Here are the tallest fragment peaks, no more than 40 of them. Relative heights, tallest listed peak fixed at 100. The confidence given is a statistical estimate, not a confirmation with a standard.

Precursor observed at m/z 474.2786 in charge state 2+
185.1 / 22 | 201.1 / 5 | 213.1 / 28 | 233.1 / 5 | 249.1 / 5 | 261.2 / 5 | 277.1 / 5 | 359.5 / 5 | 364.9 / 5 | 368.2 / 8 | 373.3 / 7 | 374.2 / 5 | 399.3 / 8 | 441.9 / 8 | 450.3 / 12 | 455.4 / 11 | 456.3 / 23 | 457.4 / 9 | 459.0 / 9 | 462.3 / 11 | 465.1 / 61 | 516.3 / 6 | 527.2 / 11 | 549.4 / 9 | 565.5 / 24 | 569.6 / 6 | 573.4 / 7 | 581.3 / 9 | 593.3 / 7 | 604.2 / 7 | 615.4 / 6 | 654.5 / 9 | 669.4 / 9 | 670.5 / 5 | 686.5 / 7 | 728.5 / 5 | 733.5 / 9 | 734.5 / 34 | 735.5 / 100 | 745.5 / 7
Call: LVWVPSDK[+4.0251], tentative
Measured neutral mass: 946.543 Da
Ions assigned:
  185.1 a(2)
  213.1 b(2)
  249.1 y(2)-NH3
  368.2 y(6)++
  399.3 b(3)
  450.3 y(4)
  465.1 parent-H2O++
  549.4 y(5)
  654.5 a(6)
  735.5 y(6)

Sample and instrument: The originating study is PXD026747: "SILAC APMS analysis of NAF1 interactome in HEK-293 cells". In terms of species, the sample is from Homo sapiens. Affinity purification of GFP-tagged H/ACA RNP proteins (NAF1, NHP2, GAR1) from inducible HEK293 cells with SILAC labelling against control cells without the tagged protein. The aim is to map the interactome and the assembly intermediates of box H/ACA RNPs. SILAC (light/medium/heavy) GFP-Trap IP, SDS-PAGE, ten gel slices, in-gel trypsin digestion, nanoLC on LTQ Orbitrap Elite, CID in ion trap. The sample: strain: Flp-In T-REx 293; material: cells; time: 3 h induction. enzyme=trypsin. Spectra were acquired on LTQ Orbitrap Elite. Low-resolution MS/MS; allow 0.5 m/z on fragment masses.